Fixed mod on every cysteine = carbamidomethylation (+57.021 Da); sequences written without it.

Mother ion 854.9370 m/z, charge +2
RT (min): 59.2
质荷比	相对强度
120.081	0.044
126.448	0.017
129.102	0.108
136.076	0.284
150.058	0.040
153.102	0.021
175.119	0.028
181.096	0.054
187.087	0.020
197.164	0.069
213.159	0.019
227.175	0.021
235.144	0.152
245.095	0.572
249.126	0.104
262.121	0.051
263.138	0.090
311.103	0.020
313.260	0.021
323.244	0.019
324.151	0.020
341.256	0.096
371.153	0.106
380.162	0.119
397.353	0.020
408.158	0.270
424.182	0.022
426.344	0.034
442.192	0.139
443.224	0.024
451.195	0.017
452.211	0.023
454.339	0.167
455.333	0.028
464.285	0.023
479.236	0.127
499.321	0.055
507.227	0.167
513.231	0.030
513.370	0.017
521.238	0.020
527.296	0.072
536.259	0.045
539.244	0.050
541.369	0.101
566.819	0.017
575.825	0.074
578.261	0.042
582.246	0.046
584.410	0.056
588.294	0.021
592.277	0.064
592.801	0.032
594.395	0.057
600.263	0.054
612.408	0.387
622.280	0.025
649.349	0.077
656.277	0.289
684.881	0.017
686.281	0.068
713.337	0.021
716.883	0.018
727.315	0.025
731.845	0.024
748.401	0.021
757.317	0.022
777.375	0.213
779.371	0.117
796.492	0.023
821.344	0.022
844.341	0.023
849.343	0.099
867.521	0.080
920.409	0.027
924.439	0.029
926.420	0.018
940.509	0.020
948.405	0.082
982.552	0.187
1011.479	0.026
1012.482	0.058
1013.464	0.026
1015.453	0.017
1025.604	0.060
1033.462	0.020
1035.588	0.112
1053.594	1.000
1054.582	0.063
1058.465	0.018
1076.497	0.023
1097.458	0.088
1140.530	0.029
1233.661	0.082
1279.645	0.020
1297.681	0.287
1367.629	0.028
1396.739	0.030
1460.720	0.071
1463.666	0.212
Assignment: KVIISAPSADAPM(ox)YVM (99%)
Modified residues: oxidation on M13
Matched intensity: 66%
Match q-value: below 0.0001
Source protein: Glyceraldehyde-3-phosphate dehydrogenase (GPD, Q8WZN0)
Residues: 117-132
Neutral mass: 1707.859 Da
Cleavage: one end was not made by the enzyme
Annotated peaks: 1053.594 = b11, 245.095 = internal PM(ox), 612.408 = b6, 656.277 = y5, 1297.681 = b13, 136.076 = Y immonium, 408.158 = internal PM(ox)Y, 982.552 = b10, 454.339 = b4, 507.227 = internal PM(ox)YV, 235.144 = internal YV-28, 442.192 = internal PSADA, 1035.588 = b11-18, 371.153 = internal PSAD, 249.126 = y2, 541.369 = b5, 341.256 = b3, 263.138 = internal YV, 1097.458 = y10, 867.521 = b9, 649.349 = b13^2+, 575.825 = b12^2+, 527.296 = b11^2+, 592.277 = y5-64, 1025.604 = a11, 594.395 = b6-18, 584.410 = a6, 539.244 = internal PSADAP, 150.058 = y1, 426.344 = a4, 1396.739 = b14-64, 727.315 = y6, 796.492 = b8, 227.175 = internal II, 313.260 = a3, 1033.462 = y10-64, 323.244 = b3-18, 213.159 = internal VI, 566.819 = b12-18^2+

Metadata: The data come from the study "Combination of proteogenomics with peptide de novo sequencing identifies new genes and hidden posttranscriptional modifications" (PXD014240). Sample from Sordaria macrospora. Sample conditions: strain: R19027 (wild type); genotype: wild type; genome: PRJNA391581; material: mycelium; time: 7 days; medium: BMM liquid medium; method: trypsin digestion, pH 8. The digesting enzyme was trypsin.